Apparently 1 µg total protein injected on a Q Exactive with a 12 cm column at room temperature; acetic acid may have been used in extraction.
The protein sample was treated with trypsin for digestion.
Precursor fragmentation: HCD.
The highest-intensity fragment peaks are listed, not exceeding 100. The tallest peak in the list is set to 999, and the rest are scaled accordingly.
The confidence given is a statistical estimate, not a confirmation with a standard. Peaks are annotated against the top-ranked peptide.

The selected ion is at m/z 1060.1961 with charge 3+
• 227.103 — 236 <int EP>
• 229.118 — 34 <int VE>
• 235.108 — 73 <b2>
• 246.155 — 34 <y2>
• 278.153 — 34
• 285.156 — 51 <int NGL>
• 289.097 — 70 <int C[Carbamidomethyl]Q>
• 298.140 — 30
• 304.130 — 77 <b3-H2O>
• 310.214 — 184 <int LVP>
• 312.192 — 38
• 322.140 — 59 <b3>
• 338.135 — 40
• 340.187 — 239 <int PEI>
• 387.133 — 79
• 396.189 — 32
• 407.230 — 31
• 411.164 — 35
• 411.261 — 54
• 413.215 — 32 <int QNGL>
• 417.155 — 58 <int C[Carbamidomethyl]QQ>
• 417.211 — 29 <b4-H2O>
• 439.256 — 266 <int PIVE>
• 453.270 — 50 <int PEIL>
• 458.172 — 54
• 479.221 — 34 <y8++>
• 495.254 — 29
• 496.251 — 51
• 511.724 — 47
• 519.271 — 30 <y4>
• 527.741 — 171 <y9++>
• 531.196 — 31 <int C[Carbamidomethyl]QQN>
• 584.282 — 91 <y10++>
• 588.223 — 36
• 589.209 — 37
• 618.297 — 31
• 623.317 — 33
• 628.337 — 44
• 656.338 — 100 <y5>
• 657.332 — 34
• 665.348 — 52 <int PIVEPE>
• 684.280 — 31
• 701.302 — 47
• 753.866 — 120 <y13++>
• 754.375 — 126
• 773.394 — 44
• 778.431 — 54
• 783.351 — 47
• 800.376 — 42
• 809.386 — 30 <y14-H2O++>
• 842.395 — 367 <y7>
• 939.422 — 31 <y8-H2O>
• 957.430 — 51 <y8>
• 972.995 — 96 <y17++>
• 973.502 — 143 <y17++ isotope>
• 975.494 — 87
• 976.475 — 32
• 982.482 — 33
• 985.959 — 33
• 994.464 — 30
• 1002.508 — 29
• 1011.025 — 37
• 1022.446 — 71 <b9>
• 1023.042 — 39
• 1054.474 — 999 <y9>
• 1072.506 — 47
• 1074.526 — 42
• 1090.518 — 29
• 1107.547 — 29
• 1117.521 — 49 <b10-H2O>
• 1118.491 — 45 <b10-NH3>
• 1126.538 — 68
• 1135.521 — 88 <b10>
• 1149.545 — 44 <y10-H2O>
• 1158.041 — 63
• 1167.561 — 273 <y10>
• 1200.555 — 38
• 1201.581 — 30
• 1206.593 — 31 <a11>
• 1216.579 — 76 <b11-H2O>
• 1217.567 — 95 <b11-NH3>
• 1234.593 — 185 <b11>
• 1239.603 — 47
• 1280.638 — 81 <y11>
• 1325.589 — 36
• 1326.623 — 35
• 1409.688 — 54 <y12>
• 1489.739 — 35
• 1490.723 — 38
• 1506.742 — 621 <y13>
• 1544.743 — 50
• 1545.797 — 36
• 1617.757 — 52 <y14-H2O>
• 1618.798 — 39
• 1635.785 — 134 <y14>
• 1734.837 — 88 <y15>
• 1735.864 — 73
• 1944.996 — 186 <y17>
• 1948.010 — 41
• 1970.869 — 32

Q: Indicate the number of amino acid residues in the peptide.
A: Residues: 28.

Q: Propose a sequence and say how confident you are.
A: YASIC[Carbamidomethyl]QQNGLVPIVEPEILPDGEHC[Carbamidomethyl]LAR (prob. 99%)
Probable co-eluting peptide: C[Carbamidomethyl]PEAMFQPSFLGM[Oxidation]ESAGIHETSYNSIMK/3 at m/z 1060.14, with y2 278.153, b3 387.133, b4 458.172, b5 589.209, y9 1072.506